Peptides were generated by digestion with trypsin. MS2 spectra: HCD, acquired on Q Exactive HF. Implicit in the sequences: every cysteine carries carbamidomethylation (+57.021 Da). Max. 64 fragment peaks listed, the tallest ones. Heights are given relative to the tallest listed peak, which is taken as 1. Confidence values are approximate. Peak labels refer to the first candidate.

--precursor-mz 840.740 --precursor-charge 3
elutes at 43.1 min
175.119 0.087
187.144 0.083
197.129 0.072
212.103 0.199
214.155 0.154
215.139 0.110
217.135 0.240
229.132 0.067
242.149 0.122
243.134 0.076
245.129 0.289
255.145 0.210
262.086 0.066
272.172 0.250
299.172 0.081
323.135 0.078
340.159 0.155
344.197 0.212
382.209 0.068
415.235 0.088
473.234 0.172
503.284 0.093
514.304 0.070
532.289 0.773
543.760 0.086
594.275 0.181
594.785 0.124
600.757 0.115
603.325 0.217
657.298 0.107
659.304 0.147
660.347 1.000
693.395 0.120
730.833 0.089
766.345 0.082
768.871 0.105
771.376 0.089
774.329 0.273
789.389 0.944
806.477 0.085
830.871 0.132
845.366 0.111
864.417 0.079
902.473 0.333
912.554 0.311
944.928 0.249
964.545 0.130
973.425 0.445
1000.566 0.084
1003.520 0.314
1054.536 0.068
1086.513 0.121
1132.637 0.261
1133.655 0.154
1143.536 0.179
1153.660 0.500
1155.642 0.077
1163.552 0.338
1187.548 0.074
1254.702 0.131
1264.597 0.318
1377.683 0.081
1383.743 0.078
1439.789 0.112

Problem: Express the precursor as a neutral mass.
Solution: 2519.198 Da, from (m/z − 1.00728) × 3.

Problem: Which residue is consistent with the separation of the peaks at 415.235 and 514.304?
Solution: A gap of 99.069 fits valine (V), residue mass 99.068.

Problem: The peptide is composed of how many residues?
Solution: Number of residues: 23.

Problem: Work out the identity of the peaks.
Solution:
175.119 y1 +R
272.172 y2 +P
532.289 y4 +PY
603.325 y5 +A
660.347 y6 +G
789.389 y7 +E
902.473 y8 +I
1003.520 y9 +T
1163.552 y10 +C
1264.597 y11 +T
1377.683 y12 +I
415.235 b4
514.304 b5 +V
1143.536 b11
255.145 y2-NH3
771.376 y7-H2O
187.144 int IT-CO
197.129 int VP
214.155 int QI-CO
215.139 int IT
217.135 int PF-CO
242.149 int QI
243.134 int IE
245.129 int PF
262.086 int TC
344.197 int VPF
659.304 int PFVEGE

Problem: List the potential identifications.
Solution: AVPFVEGEDAQITCTIEGAPYPR (almost certain)

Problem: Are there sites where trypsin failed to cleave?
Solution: There are none.

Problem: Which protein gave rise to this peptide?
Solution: Obscurin (OBSCN, A0A8W4FKS7), residues 6721 to 6743; the same sequence is also encoded elsewhere (other genes: 11).